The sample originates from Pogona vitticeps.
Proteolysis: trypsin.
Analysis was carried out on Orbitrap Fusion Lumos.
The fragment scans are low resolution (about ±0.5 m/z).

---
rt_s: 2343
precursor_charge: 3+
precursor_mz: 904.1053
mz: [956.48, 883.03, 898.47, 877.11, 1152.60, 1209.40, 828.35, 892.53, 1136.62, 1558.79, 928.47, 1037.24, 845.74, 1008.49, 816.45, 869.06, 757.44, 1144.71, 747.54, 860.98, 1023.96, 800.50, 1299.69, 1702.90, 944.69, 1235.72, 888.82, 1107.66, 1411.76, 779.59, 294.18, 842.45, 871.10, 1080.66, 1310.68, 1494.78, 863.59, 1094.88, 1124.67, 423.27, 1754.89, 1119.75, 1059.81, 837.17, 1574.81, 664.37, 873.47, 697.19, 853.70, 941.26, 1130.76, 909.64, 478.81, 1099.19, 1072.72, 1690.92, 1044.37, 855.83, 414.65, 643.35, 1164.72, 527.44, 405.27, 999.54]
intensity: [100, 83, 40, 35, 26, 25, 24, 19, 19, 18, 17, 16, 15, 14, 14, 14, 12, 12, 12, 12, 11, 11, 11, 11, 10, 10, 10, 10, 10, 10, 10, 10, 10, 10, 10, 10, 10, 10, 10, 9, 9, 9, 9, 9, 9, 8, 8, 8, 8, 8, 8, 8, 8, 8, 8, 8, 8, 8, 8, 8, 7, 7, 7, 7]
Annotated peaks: 294.18 is y2+ +M(ox)K, 423.27 is y3+ +E, 664.37 is y6+ +AAV, 1008.49 is y9+ +KTD, 1136.62 is y10+ +Q, 1299.69 is y11+ +Y, 1558.79 is y14+ +GTT, 1754.89 is y16+ +PV, 1099.19 is y20++, 643.35 is b5+, 757.44 is b6+ +N, 828.35 is b7+ +A, 414.65 is b7++, 956.48 is b8+ +Q, 478.81 is b8++, 527.44 is b9++ +P, 1152.60 is b10+ +V, 1310.68 is b12+ +GT, 1411.76 is b13+ +T, 1574.81 is b14+ +Y, 1702.90 is b15+ +Q, 1023.96 is b18++ +KTD, 1059.81 is b19++ +A, 1094.88 is b20++ +A, 1144.71 is b21++ +V, 1209.40 is b22++ +E, 855.83 is b23+++ +M(ox), 405.27 is y3-H2O+, 869.06 is y16-H2O++, 928.47 is a8+, 898.47 is prec-H2O+++
Interpretation: LREDENAQPVGTTYQKTDAAVEM(ox)K
P(correct): 99%
Formula: C113H184N32O43S
Monoisotopic mass: 2709.2916 Da
Precursor mass error: +0.9 ppm
Matched intensity: 53%
Bonds covered: 17 of 23
Source protein: Drebrin isoform X1 (DBN1, A0ABM5FKS5)
Organism: Pogona vitticeps
Precursor neutral mass: 2709.294 Da
Order taken from the database: L1-D4, G11-T12, K16-D18